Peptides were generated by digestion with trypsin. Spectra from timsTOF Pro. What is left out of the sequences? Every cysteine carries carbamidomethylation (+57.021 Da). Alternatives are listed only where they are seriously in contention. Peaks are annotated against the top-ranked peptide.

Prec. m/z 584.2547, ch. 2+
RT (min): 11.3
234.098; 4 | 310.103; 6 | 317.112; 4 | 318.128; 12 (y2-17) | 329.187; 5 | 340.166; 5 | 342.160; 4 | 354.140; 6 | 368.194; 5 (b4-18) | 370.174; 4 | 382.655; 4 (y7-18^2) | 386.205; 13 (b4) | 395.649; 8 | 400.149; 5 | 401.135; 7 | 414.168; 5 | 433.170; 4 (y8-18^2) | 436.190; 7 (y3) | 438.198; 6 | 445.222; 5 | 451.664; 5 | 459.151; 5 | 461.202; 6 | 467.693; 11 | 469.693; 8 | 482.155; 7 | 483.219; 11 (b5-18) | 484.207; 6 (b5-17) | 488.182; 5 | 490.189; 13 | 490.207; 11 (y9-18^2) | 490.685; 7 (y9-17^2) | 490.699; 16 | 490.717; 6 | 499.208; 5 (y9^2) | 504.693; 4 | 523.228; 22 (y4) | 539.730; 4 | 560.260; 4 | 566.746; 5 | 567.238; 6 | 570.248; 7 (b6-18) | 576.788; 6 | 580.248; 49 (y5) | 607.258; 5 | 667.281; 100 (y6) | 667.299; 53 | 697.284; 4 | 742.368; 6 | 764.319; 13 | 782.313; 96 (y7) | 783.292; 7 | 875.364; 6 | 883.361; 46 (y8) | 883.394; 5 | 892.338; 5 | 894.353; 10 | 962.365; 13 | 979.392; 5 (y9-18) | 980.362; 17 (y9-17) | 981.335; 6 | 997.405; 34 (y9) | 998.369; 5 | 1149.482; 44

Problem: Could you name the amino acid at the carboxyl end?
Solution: R, that is, arginine.

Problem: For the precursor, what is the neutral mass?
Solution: M = (m/z − 1.00728) × 2 = 1166.495 Da.

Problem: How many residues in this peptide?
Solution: 11 amino acid residues.

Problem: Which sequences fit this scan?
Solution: GLNTDSGSTCR - firm

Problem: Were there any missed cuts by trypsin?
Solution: None.

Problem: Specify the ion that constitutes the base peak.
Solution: What appears at m/z 667.281 is y6, namely the last 6 residues (SGSTCR), charge 1+.